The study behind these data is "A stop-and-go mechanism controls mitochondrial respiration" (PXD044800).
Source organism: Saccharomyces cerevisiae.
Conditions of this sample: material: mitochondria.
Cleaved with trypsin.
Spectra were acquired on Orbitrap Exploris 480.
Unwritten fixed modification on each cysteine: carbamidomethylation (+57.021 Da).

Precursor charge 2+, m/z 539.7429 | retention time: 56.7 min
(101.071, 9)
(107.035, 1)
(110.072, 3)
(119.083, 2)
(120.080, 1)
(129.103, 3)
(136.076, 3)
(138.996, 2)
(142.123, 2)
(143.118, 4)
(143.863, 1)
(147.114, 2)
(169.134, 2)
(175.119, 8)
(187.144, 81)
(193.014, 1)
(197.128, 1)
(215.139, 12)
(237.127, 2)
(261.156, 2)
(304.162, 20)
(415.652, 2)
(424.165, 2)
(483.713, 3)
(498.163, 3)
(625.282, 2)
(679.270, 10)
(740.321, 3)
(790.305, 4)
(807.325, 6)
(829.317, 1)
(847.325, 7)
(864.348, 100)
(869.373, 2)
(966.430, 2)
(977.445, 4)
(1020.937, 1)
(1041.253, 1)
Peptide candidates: {"TLGQD(-h2o)YDER": "45%", "TLGQDYD(-h2o)ER": "45%"}
Observed mass: 1077.471 Da
Interpreted peaks for the leading candidate: 101.071 (immonium Q) | 136.076 (immonium Y) | 175.119 (y1) | 187.144 (a2) | 197.128 (b2-18) | 215.139 (b2) | 304.162 (y2) | 424.165 (y7-17^2+) | 679.270 (y5) | 790.305 (y6-17) | 807.325 (y6) | 847.325 (y7-17) | 864.348 (y7)